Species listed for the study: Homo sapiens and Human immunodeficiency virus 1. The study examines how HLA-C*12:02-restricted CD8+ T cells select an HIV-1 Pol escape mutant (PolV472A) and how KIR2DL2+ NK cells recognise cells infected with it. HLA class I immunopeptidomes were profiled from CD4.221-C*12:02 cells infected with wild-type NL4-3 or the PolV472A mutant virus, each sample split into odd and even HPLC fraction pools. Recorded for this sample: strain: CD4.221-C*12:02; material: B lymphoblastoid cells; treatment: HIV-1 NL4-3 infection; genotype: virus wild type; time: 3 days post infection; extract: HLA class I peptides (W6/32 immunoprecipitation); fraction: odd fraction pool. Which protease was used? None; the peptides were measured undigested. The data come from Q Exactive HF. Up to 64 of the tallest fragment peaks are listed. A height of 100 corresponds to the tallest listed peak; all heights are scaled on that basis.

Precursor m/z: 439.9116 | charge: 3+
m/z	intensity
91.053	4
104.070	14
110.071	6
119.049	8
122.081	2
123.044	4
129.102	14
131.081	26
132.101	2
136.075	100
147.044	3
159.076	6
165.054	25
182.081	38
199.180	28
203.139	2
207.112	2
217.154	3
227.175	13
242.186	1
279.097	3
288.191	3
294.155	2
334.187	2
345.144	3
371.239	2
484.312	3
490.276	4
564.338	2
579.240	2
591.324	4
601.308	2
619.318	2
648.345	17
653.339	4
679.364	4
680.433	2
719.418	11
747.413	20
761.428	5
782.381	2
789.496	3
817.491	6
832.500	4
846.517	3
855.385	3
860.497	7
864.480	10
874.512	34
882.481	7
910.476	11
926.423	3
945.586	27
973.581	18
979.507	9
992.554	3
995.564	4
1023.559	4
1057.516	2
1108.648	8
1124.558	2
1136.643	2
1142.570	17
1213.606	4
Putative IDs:
1. ILKEPVHGVYY, 99%
Molecular formula: C64H96N14O16
Monoisotopic mass: 1316.7129 Da
Precursor error: +0.1 ppm
Matched intensity: 53%
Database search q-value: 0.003
Order not fixed by the main ion series: K3-E4, P5-V6
Matched peaks: {"110.071": "immonium H", "136.075": "immonium Y", "182.081": "y1", "199.180": "a2", "227.175": "b2", "242.186": "internal LK", "294.155": "internal VHG", "334.187": "internal PVH", "345.144": "y2", "484.312": "b4", "490.276": "internal PVHGV", "564.338": "b5-NH3", "653.339": "internal PVHGVY", "680.433": "b6", "789.496": "a7", "817.491": "b7", "846.517": "a8", "874.512": "b8", "945.586": "a9", "973.581": "b9", "1108.648": "a10", "1136.643": "b10"}